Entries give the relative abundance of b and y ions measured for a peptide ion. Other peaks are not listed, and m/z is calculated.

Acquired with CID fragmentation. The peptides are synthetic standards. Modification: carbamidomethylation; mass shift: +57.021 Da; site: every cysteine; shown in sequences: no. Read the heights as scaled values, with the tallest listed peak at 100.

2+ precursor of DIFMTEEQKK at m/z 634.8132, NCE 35
  229.118; 15 [b2+]
  275.208; 3 [y2+]
  331.179; 7 [y5++]
  376.187; 23 [b3+]
  381.703; 2 [y6++]
  403.266; 8 [y3+]
  447.223; 4 [y7++]
  507.227; 4 [b4+]
  520.758; 100 [y8++]
  532.309; 13 [y4+]
  577.300; 23 [y9++]
  608.275; 6 [b5+]
  661.352; 15 [y5+]
  737.317; 2 [b6+]
  762.399; 54 [y6+]
  866.360; 5 [b7+]
  893.440; 47 [y7+]
  994.419; 2 [b8+]
  1040.508; 34 [y8+]
  1122.514; 2 [b9+]

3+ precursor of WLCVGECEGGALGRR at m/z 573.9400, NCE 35
  166.114; 1 [y2++]
  175.119; 1 [y1+]
  194.624; 1 [y3++]
  251.166; 1 [y4++]
  286.685; 1 [y5++]
  300.171; 7 [b2+]
  315.196; 1 [y6++]
  331.220; 1 [y2+]
  343.706; 2 [y7++]
  388.242; 1 [y3+]
  408.228; 1 [y8++]
  460.201; 5 [b3+]
  488.243; 7 [y9++]
  501.326; 1 [y4+]
  552.764; 4 [y10++]
  559.270; 8 [b4+]
  572.363; 1 [y5+]
  581.275; 11 [y11++]
  616.291; 1 [b5+]
  629.384; 1 [y6+]
  630.809; 23 [y12++]
  686.406; 1 [y7+]
  710.825; 100 [y13++]
  745.334; 1 [b6+]
  767.367; 14 [y14++]
  773.350; 1 [b14++]
  815.448; 1 [y8+]
  905.364; 1 [b7+]
  975.479; 1 [y9+]
  1034.407; 1 [b8+]
  1091.428; 1 [b9+]
  1219.487; 1 [b11+]

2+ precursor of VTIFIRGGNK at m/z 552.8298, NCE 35
  201.123; 9 [b2+]
  261.156; 5 [y2+]
  266.154; 1 [y5++]
  314.207; 2 [b3+]
  318.177; 1 [y3+]
  322.696; 1 [y6++]
  365.734; 1 [b6++]
  375.199; 11 [y4+]
  394.245; 1 [b7++]
  396.230; 14 [y7++]
  422.756; 1 [b8++]
  452.772; 100 [y8++]
  461.276; 5 [b4+]
  479.777; 3 [b9++]
  503.296; 58 [y9++]
  531.300; 25 [y5+]
  574.360; 1 [b5+]
  644.384; 28 [y6+]
  730.461; 9 [b6+]
  787.482; 1 [b7+]
  791.452; 55 [y7+]
  844.504; 5 [b8+]
  904.536; 29 [y8+]
  958.547; 13 [b9+]
  1005.584; 4 [y9+]

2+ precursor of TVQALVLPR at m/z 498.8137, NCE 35
  175.119; 3 [y1+]
  201.123; 15 [b2+]
  242.666; 1 [y4++]
  272.172; 46 [y2+]
  299.208; 1 [y5++]
  329.182; 14 [b3+]
  385.256; 78 [y3+]
  398.756; 100 [y7++]
  400.219; 18 [b4+]
  448.290; 2 [y8++]
  484.324; 64 [y4+]
  513.303; 27 [b5+]
  597.408; 30 [y5+]
  612.372; 49 [b6+]
  668.445; 37 [y6+]
  725.456; 34 [b7+]
  796.504; 61 [y7+]
  822.508; 1 [b8+]
  895.572; 1 [y8+]

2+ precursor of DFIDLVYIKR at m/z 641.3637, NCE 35
  263.103; 34 [b2+]
  303.214; 10 [y2+]
  339.719; 1 [y5++]
  376.187; 12 [b3+]
  396.261; 9 [y6++]
  416.298; 17 [y3+]
  453.774; 17 [y7++]
  491.214; 31 [b4+]
  510.316; 47 [y8++]
  554.308; 1 [b9++]
  579.361; 85 [y4+]
  583.850; 57 [y9++]
  604.298; 22 [b5+]
  678.430; 68 [y5+]
  703.366; 15 [b6+]
  791.514; 53 [y6+]
  866.429; 10 [b7+]
  906.541; 100 [y7+]
  979.513; 6 [b8+]
  1019.625; 25 [y8+]
  1107.609; 1 [b9+]

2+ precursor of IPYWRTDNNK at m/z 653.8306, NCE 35
  211.144; 2 [b2+]
  261.156; 4 [y2+]
  296.140; 1 [y5++]
  374.191; 2 [y6++]
  374.207; 2 [b3+]
  375.199; 15 [y3+]
  409.221; 1 [b6++]
  467.230; 3 [y7++]
  490.226; 2 [y4+]
  523.756; 1 [b8++]
  548.762; 16 [y8++]
  560.287; 3 [b4+]
  591.273; 5 [y5+]
  597.289; 100 [y9++]
  716.388; 4 [b5+]
  747.374; 5 [y6+]
  817.436; 1 [b6+]
  932.462; 27 [b7+]
  933.454; 20 [y7+]
  1046.505; 4 [b8+]
  1096.517; 15 [y8+]
  1160.548; 6 [b9+]
  1193.570; 4 [y9+]

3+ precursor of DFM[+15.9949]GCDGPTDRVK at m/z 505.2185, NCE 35
  147.113; 1 [y1+]
  246.181; 1 [y2+]
  259.158; 1 [y4++]
  263.103; 7 [b2+]
  358.208; 1 [y6++]
  386.719; 18 [y7++]
  402.282; 1 [y3+]
  410.138; 7 [b3+]
  444.233; 2 [y8++]
  467.159; 19 [b4+]
  517.309; 1 [y4+]
  524.248; 3 [y9++]
  552.759; 51 [y10++]
  618.357; 1 [y5+]
  626.276; 100 [y11++]
  627.190; 12 [b5+]
  684.271; 1 [b12++]
  699.811; 1 [y12++]
  715.410; 1 [y6+]
  742.217; 3 [b6+]
  772.431; 2 [y7+]
  799.239; 1 [b7+]
  887.458; 1 [y8+]
  896.291; 1 [b8+]
  1112.366; 1 [b10+]

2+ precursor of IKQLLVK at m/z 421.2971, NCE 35
  147.113; 7 [y1+]
  242.168; 18 [b4++]
  242.186; 18 [b2+]
  246.181; 9 [y2+]
  298.710; 1 [b5++]
  300.708; 1 [y5++]
  359.265; 7 [y3+]
  364.755; 30 [y6++]
  370.245; 9 [b3+]
  472.349; 14 [y4+]
  483.329; 4 [b4+]
  596.413; 9 [b5+]
  600.408; 100 [y5+]
  695.481; 25 [b6+]
  728.503; 14 [y6+]

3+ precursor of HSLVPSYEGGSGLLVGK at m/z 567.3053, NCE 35
  169.595; 1 [b3++]
  204.134; 15 [y2+]
  219.129; 1 [b4++]
  225.098; 1 [b2+]
  265.189; 1 [y5++]
  303.203; 9 [y3+]
  311.171; 1 [b6++]
  337.216; 1 [y7++]
  338.182; 1 [b3+]
  365.727; 1 [y8++]
  392.703; 5 [b7++]
  394.237; 2 [y9++]
  416.287; 6 [y4+]
  437.251; 24 [b4+]
  457.224; 23 [b8++]
  458.759; 7 [y10++]
  485.735; 21 [b9++]
  514.246; 9 [b10++]
  529.371; 4 [y5+]
  534.303; 4 [b5+]
  540.290; 4 [y11++]
  557.762; 26 [b11++]
  586.273; 14 [b12++]
  586.392; 14 [y6+]
  621.336; 7 [b6+]
  632.333; 5 [y13++]
  642.815; 11 [b13++]
  673.424; 7 [y7+]
  681.867; 1 [y14++]
  699.357; 34 [b14++]
  730.446; 15 [y8+]
  748.891; 100 [b15++]
  777.402; 4 [b16++]
  781.925; 1 [y16++]
  784.399; 12 [b7+]
  787.467; 33 [y9+]
  913.441; 3 [b8+]
  916.510; 4 [y10+]
  970.463; 1 [b9+]
  1027.484; 1 [b10+]
  1079.573; 1 [y11+]
  1171.538; 1 [b12+]
  1284.622; 1 [b13+]

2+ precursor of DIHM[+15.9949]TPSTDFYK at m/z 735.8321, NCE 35
  229.118; 1 [b2+]
  310.176; 2 [y2+]
  356.160; 1 [b6++]
  366.177; 16 [b3+]
  429.206; 1 [y7++]
  450.200; 1 [b8++]
  457.245; 11 [y3+]
  479.729; 1 [y8++]
  513.213; 11 [b4+]
  553.247; 1 [y9++]
  572.271; 3 [y4+]
  581.248; 1 [b10++]
  614.260; 19 [b5+]
  621.777; 100 [y10++]
  662.779; 3 [b11++]
  673.319; 5 [y5+]
  678.319; 45 [y11++]
  711.313; 2 [b6+]
  760.351; 3 [y6+]
  798.345; 3 [b7+]
  857.404; 43 [y7+]
  899.393; 3 [b8+]
  958.452; 32 [y8+]
  1014.420; 9 [b9+]
  1105.487; 29 [y9+]
  1161.488; 7 [b10+]
  1242.546; 3 [y10+]
  1324.551; 9 [b11+]